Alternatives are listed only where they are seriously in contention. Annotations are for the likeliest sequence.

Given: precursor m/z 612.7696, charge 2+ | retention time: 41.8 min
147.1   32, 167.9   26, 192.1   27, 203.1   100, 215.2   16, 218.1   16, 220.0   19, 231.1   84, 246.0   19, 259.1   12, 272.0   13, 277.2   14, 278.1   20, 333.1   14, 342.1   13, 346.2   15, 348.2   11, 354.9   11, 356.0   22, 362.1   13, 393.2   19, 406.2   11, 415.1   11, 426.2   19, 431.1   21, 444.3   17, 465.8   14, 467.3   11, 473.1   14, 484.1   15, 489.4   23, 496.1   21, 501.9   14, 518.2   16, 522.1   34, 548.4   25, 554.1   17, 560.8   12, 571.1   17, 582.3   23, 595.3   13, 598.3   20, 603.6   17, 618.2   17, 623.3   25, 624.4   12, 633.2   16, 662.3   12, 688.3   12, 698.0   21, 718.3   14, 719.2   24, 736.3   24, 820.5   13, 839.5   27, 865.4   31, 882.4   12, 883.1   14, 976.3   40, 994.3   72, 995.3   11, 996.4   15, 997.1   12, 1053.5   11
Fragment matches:
147.1	y1
203.1	a2
231.1	b2
278.1	y2
342.1	b3-H2O
393.2	y3
522.1	y4
603.6	precursor-H2O^2
623.3	y5
624.4	y5 13C
718.3	y6-H2O
719.2	y6-NH3
736.3	y6
865.4	y7
994.3	y8
995.3	y8 13C
Best candidate: TEEELTEDMK
Assignment confidence: almost certain
Modified residues: none | Calculated monoisotopic mass: 1223.5227 Da | Cleavages seen: 8 of 9 | Organism: Filifactor alocis | Neutral mass: 1223.525 Da | Order taken from the database: T1-E2

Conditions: organism=Filifactor alocis. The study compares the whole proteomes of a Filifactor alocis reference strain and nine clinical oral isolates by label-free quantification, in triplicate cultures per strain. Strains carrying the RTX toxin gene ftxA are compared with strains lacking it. The sample: material: cells; medium: fastidious anaerobe agar; time: 3 days; extract: tryptic digest (PreOmics iST). Enzyme: trypsin. Setup: Orbitrap Fusion, HCD. Fragment m/z values are accurate only to about 0.5.